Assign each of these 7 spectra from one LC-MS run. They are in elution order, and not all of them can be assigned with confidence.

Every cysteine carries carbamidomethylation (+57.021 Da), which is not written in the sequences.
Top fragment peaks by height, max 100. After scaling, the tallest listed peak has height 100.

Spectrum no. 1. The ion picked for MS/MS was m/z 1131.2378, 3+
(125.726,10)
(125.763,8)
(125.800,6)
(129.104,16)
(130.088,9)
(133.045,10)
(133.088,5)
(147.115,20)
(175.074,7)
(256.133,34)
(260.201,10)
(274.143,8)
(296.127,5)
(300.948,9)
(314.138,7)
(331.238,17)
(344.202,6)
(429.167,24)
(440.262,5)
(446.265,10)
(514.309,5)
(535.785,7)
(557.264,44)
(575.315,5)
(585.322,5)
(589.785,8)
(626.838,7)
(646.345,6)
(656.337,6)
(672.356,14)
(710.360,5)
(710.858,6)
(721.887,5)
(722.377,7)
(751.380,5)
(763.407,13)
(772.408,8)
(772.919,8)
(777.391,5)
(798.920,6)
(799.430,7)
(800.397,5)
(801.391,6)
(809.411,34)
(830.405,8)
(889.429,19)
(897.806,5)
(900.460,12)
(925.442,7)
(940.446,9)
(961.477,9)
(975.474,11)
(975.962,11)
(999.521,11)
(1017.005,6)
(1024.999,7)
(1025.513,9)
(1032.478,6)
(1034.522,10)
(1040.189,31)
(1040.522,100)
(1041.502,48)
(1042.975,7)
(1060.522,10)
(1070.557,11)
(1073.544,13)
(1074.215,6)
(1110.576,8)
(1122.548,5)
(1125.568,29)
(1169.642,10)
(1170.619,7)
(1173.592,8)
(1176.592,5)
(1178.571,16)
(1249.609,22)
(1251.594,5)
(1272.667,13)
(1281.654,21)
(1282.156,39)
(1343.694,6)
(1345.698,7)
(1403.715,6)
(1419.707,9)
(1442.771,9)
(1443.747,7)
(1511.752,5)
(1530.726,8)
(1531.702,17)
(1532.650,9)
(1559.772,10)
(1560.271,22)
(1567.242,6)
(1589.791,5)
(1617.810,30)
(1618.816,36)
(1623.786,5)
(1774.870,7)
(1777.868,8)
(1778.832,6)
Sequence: NSAPSEDKPFVVAVTACPTGIAHTYMAEDALK as its M+1 isotope (prob. 0.95)
Chemical formula: C148H232N38O49S2; Monoisotopic mass: 3389.6272 Da; Intensity explained: 62%; Residues the ladder does not order: N1-A3, P4-D7, P9-V12, T15-A16, P18-T19, G20-I21
Annotated peaks: y(29) 3+ iso1 at 1040.522, y(9) at 1041.502, internal-PSEDK at 557.264, y(24) 2+ iso1 at 1282.156, y(15) iso1 at 1618.816, y(15) 2+ at 809.411, internal-SAP at 256.133, y(29) 3+ at 1040.189, y(15) at 1617.810, internal-PSED at 429.167, y(29) 2+ iso1 at 1560.271, y(11) at 1249.609, y(24) 2+ at 1281.654, y(1) at 147.115, y(16) 2+ at 889.429, y(3) at 331.238, y(1)-H2O at 129.104, y(10) at 1178.571, y(18) 2+ at 975.474, y(29) 2+ at 1559.772, y(2) at 260.201, immonium C(cam) at 133.045, y(20) 2+ at 1060.522, y(4) at 446.265, y(8) at 940.446, y(13) at 1419.707, y(1)-NH3 at 130.088, y(10) 2+ at 589.785, y(16) at 1777.868, b(29) 2+ at 1530.726, y(19) 2+ at 1024.999, internal-PSE at 314.138, y(25) 2+ at 1345.698, y(6) at 646.345, y(13) 2+ iso1 at 710.858, internal-PFV at 344.202, y(13) 2+ at 710.360, internal-PFVVA at 514.309, y(15)-H2O 2+ at 800.397, y(7) at 777.391, y(5) at 575.315, internal-PSE-H2O at 296.127

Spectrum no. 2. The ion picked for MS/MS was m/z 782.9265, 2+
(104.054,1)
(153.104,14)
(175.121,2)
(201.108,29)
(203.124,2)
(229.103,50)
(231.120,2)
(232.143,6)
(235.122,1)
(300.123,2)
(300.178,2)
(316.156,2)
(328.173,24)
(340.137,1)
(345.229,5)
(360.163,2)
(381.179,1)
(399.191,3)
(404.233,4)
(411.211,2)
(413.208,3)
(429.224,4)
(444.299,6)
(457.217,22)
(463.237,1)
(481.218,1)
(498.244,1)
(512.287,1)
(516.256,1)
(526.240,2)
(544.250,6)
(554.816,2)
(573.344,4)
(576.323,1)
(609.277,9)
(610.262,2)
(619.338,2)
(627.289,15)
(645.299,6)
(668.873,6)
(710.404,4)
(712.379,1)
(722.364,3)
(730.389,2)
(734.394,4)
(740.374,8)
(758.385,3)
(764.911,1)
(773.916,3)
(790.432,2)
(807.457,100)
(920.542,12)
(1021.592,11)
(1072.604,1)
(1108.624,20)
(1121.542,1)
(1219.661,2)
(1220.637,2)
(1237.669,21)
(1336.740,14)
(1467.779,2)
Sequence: PMVESTIPHEVIGR (prob. 0.99)
Chemical formula: C68H113N19O21S; Monoisotopic mass: 1563.8079 Da; Error: +19.5 ppm; Intensity explained: 90%; Residues the ladder does not order: none
Annotated peaks: y(7) at 807.457, b(2) at 229.103, a(2) at 201.108, b(3) at 328.173, b(4) at 457.217, y(11) at 1237.669, y(10) at 1108.624, b(6)-H2O at 627.289, y(12) at 1336.740, y(8) at 920.542, y(9) at 1021.592, b(7)-H2O at 740.374, y(2) at 232.143, y(4) at 444.299, y(12) 2+ at 668.873, b(6) at 645.299, b(5) at 544.250, y(3) at 345.229, a(4) at 429.224, y(6) at 710.404, y(7) 2+ at 404.233, y(5) at 573.344, y(13) 2+ at 734.394, prec-H2O 2+ at 773.916, b(7) at 758.385, y(7)-NH3 at 790.432, internal-MV-CO at 203.124, a(7) at 730.389, y(1) at 175.121, y(13) at 1467.779, y(11)-H2O at 1219.661, y(11) 2+ at 619.338, b(5)-H2O at 526.240, internal-MV at 231.120, y(10) 2+ at 554.816, internal-MVE at 360.163, y(11)-NH3 at 1220.637, a(3) at 300.178, internal-VES at 316.156, internal-PHEV at 463.237, internal-PHEVI at 576.323, internal-PH at 235.122, b(10) at 1121.542, a(5) at 516.256, immonium M at 104.054

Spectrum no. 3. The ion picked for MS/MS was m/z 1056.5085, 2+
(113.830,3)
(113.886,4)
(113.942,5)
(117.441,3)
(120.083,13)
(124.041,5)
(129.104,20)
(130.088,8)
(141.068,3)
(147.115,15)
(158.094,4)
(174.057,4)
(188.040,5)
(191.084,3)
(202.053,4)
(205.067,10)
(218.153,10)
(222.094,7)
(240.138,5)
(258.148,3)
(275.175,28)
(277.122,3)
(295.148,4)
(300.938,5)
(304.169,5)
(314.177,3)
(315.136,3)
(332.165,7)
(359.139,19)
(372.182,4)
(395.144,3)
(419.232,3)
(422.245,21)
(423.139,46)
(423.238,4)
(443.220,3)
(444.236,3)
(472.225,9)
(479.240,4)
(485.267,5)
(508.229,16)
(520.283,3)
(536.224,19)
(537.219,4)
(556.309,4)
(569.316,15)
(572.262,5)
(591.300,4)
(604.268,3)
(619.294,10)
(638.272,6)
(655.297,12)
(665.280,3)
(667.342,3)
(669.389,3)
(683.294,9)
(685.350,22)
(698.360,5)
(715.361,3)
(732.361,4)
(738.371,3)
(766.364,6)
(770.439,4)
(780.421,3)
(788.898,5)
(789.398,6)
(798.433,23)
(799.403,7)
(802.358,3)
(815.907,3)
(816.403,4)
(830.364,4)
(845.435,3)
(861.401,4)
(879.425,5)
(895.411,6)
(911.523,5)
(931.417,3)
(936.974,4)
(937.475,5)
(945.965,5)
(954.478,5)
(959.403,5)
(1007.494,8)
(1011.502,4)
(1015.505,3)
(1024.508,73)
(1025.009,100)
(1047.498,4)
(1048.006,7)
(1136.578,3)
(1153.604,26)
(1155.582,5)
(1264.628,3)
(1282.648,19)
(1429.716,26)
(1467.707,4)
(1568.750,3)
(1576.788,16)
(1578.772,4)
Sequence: GM(ox)W(diox)LFFEKPETEFFGAK (prob. 0.90)
Chemical formula: C101H138N20O28S; Monoisotopic mass: 2110.9710 Da; Error: +14.9 ppm; Intensity explained: 72%; Residues the ladder does not order: G1-M2, K8-E10
Annotated peaks: prec-CH4SO 2+ iso1 at 1025.009, prec-CH4SO 2+ at 1024.508, b(3) at 423.139, y(3) at 275.175, y(10) at 1153.604, y(12) at 1429.716, y(4) at 422.245, y(1)-H2O at 129.104, b(4) at 536.224, b(3)-CH4SO at 359.139, y(11) at 1282.648, y(13) at 1576.788, a(4) at 508.229, y(5) at 569.316, y(1) at 147.115, immonium F at 120.083, a(5) at 655.297, y(2) at 218.153, b(2) at 205.067, b(5)-CH4SO at 619.294, b(4)-CH4SO at 472.225, b(5) at 683.294, y(9)-H2O at 1007.494, y(1)-NH3 at 130.088, y(7) at 799.403, prec-H2O 2+ iso1 at 1048.006, b(6)-CH4SO at 766.364, b(7)-CH4SO at 895.411, y(13) 2+ iso1 at 789.398, y(15) 2+ at 954.478, y(13) 2+ at 788.898, y(15)-NH3 2+ at 945.965, b(7) at 959.403, y(6) at 698.360, b(6) at 830.364, prec-H2O 2+ at 1047.498, y(12) 2+ at 715.361, y(11)-H2O at 1264.628, b(2)-CH4SO at 141.068, a(7) at 931.417, internal-PETEF at 604.268, y(14) 2+ at 845.435, a(3) at 395.144, b(5)-H2O at 665.280, y(3)-NH3 at 258.148, y(10)-NH3 at 1136.578

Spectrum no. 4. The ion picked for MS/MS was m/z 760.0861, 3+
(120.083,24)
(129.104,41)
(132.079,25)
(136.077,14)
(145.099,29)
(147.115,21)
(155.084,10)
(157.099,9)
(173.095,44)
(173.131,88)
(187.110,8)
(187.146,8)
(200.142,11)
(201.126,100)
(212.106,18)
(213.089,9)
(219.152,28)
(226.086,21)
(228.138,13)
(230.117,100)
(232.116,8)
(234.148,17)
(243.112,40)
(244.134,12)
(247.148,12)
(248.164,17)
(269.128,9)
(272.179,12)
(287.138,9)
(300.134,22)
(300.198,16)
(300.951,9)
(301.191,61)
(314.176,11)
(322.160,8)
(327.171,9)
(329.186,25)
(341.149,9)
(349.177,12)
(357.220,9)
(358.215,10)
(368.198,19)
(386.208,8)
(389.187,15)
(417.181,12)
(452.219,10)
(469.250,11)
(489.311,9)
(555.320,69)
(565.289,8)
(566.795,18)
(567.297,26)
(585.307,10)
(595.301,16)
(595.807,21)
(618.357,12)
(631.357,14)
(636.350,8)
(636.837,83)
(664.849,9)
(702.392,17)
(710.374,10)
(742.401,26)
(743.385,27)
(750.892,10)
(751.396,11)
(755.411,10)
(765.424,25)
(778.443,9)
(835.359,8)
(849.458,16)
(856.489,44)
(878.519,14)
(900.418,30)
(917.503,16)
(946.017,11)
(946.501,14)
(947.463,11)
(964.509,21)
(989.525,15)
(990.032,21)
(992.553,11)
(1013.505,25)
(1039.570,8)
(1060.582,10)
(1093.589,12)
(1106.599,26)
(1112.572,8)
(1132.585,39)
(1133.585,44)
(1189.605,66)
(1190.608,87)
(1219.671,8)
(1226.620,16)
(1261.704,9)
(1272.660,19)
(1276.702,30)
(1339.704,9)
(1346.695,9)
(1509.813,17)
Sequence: SLVSGPNIGLLNVLGEEHVDSK as its M+1 isotope (prob. 0.99)
Chemical formula: C99H165N27O34; Monoisotopic mass: 2276.2012 Da; Intensity explained: 25%; Residues the ladder does not order: S1-L2, P6-I8, G9-L10, G15-E17, H18-V19
Annotated peaks: b(2) at 201.126, a(2) at 173.131, y(1)-H2O at 129.104, y(8) at 900.418, y(5)-H2O at 567.297, y(9) at 1013.505, y(1) at 147.115, y(19) 2+ iso1 at 990.032, y(2) at 234.148, y(14) at 1509.813, b(3) at 300.198, y(11) at 1226.620, y(17) 2+ at 917.503, y(19) 2+ at 989.525, internal-VSG at 244.134, y(3) at 349.177, y(18) 2+ at 946.017, y(14) 2+ at 755.411, y(5) at 585.307, internal-GPN at 269.128, y(12) at 1339.704, internal-LVSG at 357.220, y(10) at 1112.572

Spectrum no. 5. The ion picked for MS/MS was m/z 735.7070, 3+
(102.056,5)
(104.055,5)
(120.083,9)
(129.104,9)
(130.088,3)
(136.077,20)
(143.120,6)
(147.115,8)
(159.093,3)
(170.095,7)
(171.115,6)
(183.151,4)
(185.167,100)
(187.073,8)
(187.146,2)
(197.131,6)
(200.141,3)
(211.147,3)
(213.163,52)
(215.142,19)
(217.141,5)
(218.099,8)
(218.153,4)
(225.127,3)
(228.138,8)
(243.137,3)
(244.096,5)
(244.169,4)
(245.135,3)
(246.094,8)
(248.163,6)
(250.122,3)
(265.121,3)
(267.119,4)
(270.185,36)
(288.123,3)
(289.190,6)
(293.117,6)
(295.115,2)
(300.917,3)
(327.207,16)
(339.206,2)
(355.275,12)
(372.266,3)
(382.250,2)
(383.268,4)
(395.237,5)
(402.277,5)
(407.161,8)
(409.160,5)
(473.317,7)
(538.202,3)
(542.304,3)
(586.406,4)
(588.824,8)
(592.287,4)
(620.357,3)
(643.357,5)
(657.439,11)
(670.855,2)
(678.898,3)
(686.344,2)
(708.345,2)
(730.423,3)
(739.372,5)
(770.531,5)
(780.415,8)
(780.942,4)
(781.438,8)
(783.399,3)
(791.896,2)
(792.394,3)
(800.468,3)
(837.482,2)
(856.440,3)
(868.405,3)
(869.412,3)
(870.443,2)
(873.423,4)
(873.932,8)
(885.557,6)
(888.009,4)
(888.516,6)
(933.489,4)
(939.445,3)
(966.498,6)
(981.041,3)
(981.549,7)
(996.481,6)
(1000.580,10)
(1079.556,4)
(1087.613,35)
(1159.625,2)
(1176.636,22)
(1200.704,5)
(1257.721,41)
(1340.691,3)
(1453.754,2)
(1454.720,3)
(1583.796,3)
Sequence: VLNMYEN(deam)YPLWHTFFTK as its M+1 isotope (prob. 0.45); else VLNMYENYPLWHTFFTK as its M+2 isotope (prob. 0.45)
Annotated peaks for the first candidate: a(2) at 185.167, b(2) at 213.163, y(9) at 1176.636, immonium Y at 136.077, b(3) at 327.207, immonium F at 120.083, y(1)-H2O at 129.104, y(6) at 780.415, y(1) at 147.115, y(9) 2+ at 588.824, y(13) 2+ at 873.932, y(2) at 248.163, y(7) at 966.498, immonium M at 104.055, internal-NMY at 409.160, immonium E at 102.056, y(5) at 643.357, y(3) at 395.237, y(11) at 1454.720, y(14) 2+ at 939.445, y(4) at 542.304, y(1)-NH3 at 130.088, internal-NMYE at 538.202, immonium W at 159.093, y(12) 2+ at 792.394

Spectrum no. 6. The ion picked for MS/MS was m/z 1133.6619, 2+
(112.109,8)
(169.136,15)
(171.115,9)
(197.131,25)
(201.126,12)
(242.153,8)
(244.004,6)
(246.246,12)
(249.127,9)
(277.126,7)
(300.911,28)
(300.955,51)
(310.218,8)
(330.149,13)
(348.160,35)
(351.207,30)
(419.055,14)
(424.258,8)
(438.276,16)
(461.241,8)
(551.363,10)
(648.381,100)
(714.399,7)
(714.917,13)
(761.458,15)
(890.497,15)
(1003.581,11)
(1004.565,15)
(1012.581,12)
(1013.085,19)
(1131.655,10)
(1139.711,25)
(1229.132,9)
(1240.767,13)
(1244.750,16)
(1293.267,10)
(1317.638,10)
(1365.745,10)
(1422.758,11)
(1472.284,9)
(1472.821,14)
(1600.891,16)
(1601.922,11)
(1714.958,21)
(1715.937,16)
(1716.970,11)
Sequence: GLAPVINGAEVIQLEIPTVFGK as its M+1 isotope (prob. 0.80); else GLAPVIN(deam)GAEVIQLEIPTVFGK (prob. 0.20)
Annotated peaks for the first candidate: y(6) at 648.381, y(3) at 351.207, b(17) at 1714.958, y(19) 2+ iso1 at 1013.085, b(5) at 438.276, y(11) at 1244.750, y(15) at 1600.891, b(11)-NH3 at 1004.565, y(8) at 890.497, y(7) at 761.458, y(13) at 1472.821, y(19) 2+ at 1012.581, y(9) at 1003.581, b(6) at 551.363, y(10) at 1131.655, b(2) at 171.115, b(3) at 242.153, internal-PVI at 310.218, internal-PVIN at 424.258

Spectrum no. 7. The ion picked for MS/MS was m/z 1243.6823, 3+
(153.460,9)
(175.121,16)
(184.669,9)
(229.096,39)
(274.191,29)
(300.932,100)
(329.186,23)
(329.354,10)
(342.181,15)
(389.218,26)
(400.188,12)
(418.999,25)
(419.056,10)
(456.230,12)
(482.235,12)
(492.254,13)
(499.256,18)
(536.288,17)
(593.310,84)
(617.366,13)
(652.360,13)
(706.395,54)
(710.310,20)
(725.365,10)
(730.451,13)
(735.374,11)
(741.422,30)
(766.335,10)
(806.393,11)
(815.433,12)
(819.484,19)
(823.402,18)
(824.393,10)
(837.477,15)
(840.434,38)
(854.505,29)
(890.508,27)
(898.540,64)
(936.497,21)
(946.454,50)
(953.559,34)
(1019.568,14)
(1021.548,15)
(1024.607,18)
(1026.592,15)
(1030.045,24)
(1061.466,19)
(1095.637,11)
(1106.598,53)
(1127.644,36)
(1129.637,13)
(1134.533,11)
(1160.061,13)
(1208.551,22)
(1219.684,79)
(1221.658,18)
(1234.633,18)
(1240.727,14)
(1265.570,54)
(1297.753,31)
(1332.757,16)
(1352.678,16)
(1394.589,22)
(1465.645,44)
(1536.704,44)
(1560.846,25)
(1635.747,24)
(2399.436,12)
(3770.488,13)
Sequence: TLNYFLQLADTM(ox)NYTQAAQLLGITQPALTQQIK as its M+2 isotope (prob. 0.75); else TLNYFLQLADTM(ox)N(deam)YTQAAQLLGITQPALTQQIK as its M+1 isotope (prob. 0.05)
Annotated peaks for the first candidate: y(8) at 898.540, y(10) at 1127.644, y(12) at 1297.753, b(3) at 329.186, prec-CH4SO 3+ at 1221.658, y(9) at 1026.592, y(11) at 1240.727, y(5) at 617.366, y(6) at 730.451, b(4) at 492.254, b(6)-NH3 at 735.374

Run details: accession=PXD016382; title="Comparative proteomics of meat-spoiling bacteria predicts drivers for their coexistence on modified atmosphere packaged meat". Sample details: material: bacterial cells; medium: meat simulation medium; time: exponential growth phase. The peptides come from proteins digested with trypsin. Acquisition: HCD on Q Exactive HF-X.